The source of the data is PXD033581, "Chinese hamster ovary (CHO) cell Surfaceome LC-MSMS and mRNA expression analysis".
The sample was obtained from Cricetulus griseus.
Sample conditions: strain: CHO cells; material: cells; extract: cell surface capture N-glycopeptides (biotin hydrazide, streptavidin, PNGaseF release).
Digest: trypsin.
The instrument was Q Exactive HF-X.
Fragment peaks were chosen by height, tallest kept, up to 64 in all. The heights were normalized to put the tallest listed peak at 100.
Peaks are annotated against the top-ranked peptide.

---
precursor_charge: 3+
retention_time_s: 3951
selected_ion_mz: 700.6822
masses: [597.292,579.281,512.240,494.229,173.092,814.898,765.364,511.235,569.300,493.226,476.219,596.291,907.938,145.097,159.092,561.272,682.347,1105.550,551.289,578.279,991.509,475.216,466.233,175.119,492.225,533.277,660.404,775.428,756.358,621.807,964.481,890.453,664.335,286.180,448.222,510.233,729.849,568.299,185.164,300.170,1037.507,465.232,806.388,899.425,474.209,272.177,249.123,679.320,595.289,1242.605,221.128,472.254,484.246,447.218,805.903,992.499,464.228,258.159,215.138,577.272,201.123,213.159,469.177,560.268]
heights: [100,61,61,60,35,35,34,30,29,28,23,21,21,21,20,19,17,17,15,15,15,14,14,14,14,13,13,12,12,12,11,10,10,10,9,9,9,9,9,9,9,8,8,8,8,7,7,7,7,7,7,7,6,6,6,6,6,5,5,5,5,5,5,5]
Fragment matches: 175.119 -> y1 +R, 660.404 -> y6, 775.428 -> y7 +N[+0.9840], 890.453 -> y8 +D, 991.509 -> y9 +T, 1105.550 -> y10 +N, 1242.605 -> y11 +H, 621.807 -> y11(2+), 679.320 -> y12(2+) +D, 729.849 -> y13(2+) +T, 765.364 -> y14(2+) +A, 814.898 -> y15(2+) +V, 907.938 -> y16(2+) +W, 964.481 -> y17(2+) +L, 173.092 -> b2 +TA, 286.180 -> b3 +L, 472.254 -> b4 +W, 756.358 -> y14-H2O(2+), 806.388 -> y15-NH3(2+), 899.425 -> y16-NH3(2+), 145.097 -> a2, 272.177 -> internal LW-CO, 300.170 -> internal LW, 159.092 -> imm. W
Candidate peptides:
  TALWVATDHNTDN[+0.9840]TSAILR, almost certain
Modifications: deamidation on N13 | Chemical formula: C90H142N26O32 | Calculated monoisotopic mass: 2099.0283 Da | Error: -1.7 ppm | Cleavages seen: 13 of 18 | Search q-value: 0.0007